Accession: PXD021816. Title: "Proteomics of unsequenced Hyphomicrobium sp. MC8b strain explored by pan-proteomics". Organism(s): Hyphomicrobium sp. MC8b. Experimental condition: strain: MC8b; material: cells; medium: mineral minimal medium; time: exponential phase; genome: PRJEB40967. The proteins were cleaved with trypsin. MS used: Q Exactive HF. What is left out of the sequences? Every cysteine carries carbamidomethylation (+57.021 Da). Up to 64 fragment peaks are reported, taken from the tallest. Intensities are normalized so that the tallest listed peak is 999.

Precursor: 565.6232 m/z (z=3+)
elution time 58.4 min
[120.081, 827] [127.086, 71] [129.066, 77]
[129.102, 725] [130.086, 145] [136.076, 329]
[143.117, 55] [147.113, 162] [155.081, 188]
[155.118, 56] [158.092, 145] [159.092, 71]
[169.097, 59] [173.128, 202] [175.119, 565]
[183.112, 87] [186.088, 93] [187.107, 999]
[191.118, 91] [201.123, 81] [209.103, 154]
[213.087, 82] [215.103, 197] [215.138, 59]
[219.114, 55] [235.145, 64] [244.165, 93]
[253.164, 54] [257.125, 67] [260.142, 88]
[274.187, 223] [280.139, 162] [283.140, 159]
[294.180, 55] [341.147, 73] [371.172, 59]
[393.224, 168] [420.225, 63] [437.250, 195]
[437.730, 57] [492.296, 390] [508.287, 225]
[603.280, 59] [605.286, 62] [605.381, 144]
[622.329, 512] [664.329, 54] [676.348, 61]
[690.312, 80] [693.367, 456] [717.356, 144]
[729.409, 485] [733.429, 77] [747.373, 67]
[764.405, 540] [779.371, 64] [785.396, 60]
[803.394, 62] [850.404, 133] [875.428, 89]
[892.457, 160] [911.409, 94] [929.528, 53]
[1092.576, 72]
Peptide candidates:
1) DVMKESIQAANAYVR [99%]
Chemical formula: C72H119N21O24S
Calculated mass: 1693.8458 Da
Precursor mass error: +1.2 ppm
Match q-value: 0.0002
Order not shown by the fragments: D1-V2, M3-E5
Fragment ions: 175.12 y1 | 274.19 y2 | 437.25 y3 | 508.29 y4 | 622.33 y5 | 693.37 y6 | 764.41 y7 | 892.46 y8 | 1092.58 y10 | 215.10 b2 | 603.28 b5 | 690.31 b6 | 803.39 b7 | 158.09 y1-NH3 | 420.23 y3-NH3 | 747.37 y7-NH3 | 875.43 y8-NH3 | 187.11 a2 | 173.13 internal SI-CO | 183.11 internal SI-H2O | 186.09 internal AN | 201.12 internal SI | 257.13 internal AAN | 260.14 internal MK | 136.08 Y immonium